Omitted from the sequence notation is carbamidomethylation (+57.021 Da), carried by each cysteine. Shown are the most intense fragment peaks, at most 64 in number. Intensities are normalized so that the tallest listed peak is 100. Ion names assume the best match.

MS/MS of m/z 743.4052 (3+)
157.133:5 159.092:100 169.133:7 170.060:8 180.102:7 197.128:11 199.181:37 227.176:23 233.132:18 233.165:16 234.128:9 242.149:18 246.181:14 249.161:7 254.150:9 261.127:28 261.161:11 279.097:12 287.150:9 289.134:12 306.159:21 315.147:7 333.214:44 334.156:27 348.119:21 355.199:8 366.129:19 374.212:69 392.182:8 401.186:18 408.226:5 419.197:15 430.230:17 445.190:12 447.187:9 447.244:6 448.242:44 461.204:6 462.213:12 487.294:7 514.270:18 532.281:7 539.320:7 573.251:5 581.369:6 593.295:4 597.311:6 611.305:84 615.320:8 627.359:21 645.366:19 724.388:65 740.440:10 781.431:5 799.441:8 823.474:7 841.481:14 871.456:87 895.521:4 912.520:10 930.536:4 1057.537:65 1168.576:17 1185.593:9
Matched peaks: 246.18 y2 +VK | 333.21 y3 +S | 448.24 y4 +D | 611.31 y5 +Y | 306.16 y5(2+) | 724.39 y6 +I | 871.46 y7 +F | 1057.54 y8 +W | 1185.59 y9 +Q | 593.30 y9(2+) | 227.18 b2 +II | 374.21 b3 +M[Oxidation] | 487.29 b4 +I | 645.37 b6 +GT | 930.54 b9 +LTA | 430.23 y4-H2O | 1168.58 y9-NH3 | 581.37 b6-CH4SO | 627.36 b6-H2O | 740.44 b7-H2O | 841.48 b8-H2O | 912.52 b9-H2O | 199.18 a2 | 233.13 IM[Oxidation]-CO internal | 233.17 FI-CO internal | 242.15 LQ internal | 261.13 IM[Oxidation] internal | 261.16 FI internal | 279.10 YD internal | 287.15 QW-CO internal | 315.15 QW internal | 334.16 WF internal | 348.12 YDS-H2O internal | 366.13 YDS internal | 392.18 IYD internal | 419.20 M[Oxidation]IGT internal | 462.21 QWF internal | 159.09 Imm-W
Top hit: IIM[Oxidation]IGTLTALQWFIYDSVK
Probability: 99%
Monoisotopic mass: 2227.1963 Da; Intensity explained: 83%; Bond coverage: 13 of 18; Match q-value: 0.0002; Organism: Mus musculus; Measured neutral mass: 2227.194 Da; Residues whose order the peaks leave open: G5-T6, L7-A9, V18-K19

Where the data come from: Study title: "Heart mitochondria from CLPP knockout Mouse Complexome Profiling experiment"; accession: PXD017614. Species sampled: Mus musculus. Experimental condition: material: heart mitochondria; extract: digitonin, BN-PAGE gel slices. Enzyme used for proteolysis: trypsin. The instrument in this experiment was Q Exactive. The software merged each recognised isotope cluster into one peak at charge 1.